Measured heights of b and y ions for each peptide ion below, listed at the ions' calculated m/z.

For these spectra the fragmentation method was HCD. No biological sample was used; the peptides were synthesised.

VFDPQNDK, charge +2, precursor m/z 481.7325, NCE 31
(147.113 447) <y1>
(247.144 194) <b2>
(262.140 33) <y2>
(301.151 67) <y5++>
(358.664 15) <y6++>
(362.171 34) <b3>
(376.183 97) <y3>
(432.198 10) <y7++>
(504.241 46) <y4>
(601.294 999) <y5>
(716.321 311) <y6>
(863.389 155) <y7>

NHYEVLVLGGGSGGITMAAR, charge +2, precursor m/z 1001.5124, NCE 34
(175.119 295) <y1>
(252.109 813) <b2>
(415.172 427) <b3>
(544.215 463) <b4>
(549.281 50) <y5>
(643.283 490) <b5>
(756.367 428) <b6>
(855.436 233) <b7>
(863.440 59) <y9>
(920.462 70) <y10>
(968.520 60) <b8>
(977.483 209) <y11>
(1034.505 989) <y12>
(1147.589 999) <y13>
(1246.657 593) <y14>
(1359.741 570) <y15>
(1458.810 225) <y16>
(1587.852 237) <y17>
(1750.916 214) <y18>

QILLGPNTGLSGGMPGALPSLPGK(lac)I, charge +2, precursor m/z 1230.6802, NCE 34
(242.150 38) <b2>
(332.218 190) <y2>
(355.234 47) <b3>
(389.239 71) <y3>
(468.318 13) <b4>
(486.292 999) <y4>
(525.340 14) <b5>
(599.376 72) <y5>
(783.461 173) <y7>
(837.483 15) <b8>
(894.504 11) <b9>
(896.545 18) <y8>
(1007.588 19) <b10>
(1121.656 51) <y11>
(1208.663 22) <b13>
(1339.704 26) <b14>
(1436.757 9) <b15>
(1564.815 12) <b17>

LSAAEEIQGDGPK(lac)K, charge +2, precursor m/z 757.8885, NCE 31
(147.113 512) <y1>
(201.123 519) <b2>
(272.160 502) <b3>
(343.198 273) <b4>
(347.229 45) <y2>
(444.282 183) <y3>
(457.751 31) <y8++>
(472.240 87) <b5>
(501.303 999) <y4>
(601.283 226) <b6>
(616.330 185) <y5>
(622.312 13) <y11++>
(673.352 932) <y6>
(701.346 30) <y13++>
(801.410 605) <y7>
(842.425 12) <b8>
(914.494 689) <y8>
(1014.474 31) <b10>
(1043.537 641) <y9>
(1172.579 427) <y10>
(1243.616 355) <y11>
(1314.654 226) <y12>
(1401.686 102) <y13>

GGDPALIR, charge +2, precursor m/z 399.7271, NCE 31
(115.050 291) <b2>
(175.119 163) <y1>
(230.077 208) <b3>
(236.666 3) <y4++>
(285.192 999) <y5++>
(288.203 130) <y2>
(327.130 22) <b4>
(342.706 47) <y6++>
(398.167 24) <b5>
(401.287 258) <y3>
(472.324 388) <y4>
(511.251 31) <b6>
(569.377 773) <y5>
(624.335 15) <b7>
(684.404 51) <y6>
(741.425 1) <y7>

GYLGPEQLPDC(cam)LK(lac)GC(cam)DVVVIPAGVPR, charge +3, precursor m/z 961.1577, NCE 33
(175.119 241) <y1>
(221.092 51) <b2>
(272.172 163) <y2>
(298.679 82) <y6++>
(334.176 83) <b3>
(428.262 54) <y4>
(596.352 999) <y6>
(709.436 418) <y7>
(808.504 629) <y8>
(858.436 230) <b8>
(907.572 606) <y9>
(1006.641 142) <y10>
(1037.485 62) <b18++>
(1121.668 105) <y11>
(1227.606 61) <b22++>
(1600.768 63) <b14>